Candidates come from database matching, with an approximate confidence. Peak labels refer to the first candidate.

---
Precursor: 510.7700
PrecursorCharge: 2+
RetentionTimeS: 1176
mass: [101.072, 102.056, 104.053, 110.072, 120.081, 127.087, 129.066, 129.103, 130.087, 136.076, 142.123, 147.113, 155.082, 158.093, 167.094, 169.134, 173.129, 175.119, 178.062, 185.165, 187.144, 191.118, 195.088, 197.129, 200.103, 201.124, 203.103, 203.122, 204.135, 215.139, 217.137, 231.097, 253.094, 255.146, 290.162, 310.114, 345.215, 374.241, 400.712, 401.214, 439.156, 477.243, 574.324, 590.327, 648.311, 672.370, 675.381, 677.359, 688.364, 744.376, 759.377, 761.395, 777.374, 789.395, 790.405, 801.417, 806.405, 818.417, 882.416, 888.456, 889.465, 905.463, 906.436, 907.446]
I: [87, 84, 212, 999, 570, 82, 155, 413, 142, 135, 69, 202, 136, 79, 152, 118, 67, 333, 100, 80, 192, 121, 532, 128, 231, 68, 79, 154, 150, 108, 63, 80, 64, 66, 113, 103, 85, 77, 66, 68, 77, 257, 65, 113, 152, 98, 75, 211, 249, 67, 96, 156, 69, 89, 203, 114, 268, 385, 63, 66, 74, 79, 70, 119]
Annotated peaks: 102.056 -> immonium E, 158.093 -> y1-NH3, 175.119 -> y1, 187.144 -> a2, 197.129 -> b2-H2O, 215.139 -> b2, 477.243 -> y5, 590.327 -> y6, 677.359 -> y7, 806.405 -> y8, 907.446 -> y9
Match: LTESLGSASR, firm, 99%
Modified residues: none; Molecular formula: C41H73N13O17; Calculated monoisotopic mass: 1019.5247 Da; Precursor error: +0.7 ppm; Cleavages seen: 6 of 9; Observed mass: 1019.525 Da; Order taken from the database: G6-S9
Another precursor seems to contribute: AGAMGGAEGIGK (2+, m/z 509.75): 129.066 -> b2, 147.113 -> y1, 200.103 -> b3, 204.135 -> y2, 374.241 -> y4, 574.324 -> y6, 688.364 -> y8

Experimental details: The digesting enzyme was trypsin. MS used: Q Exactive.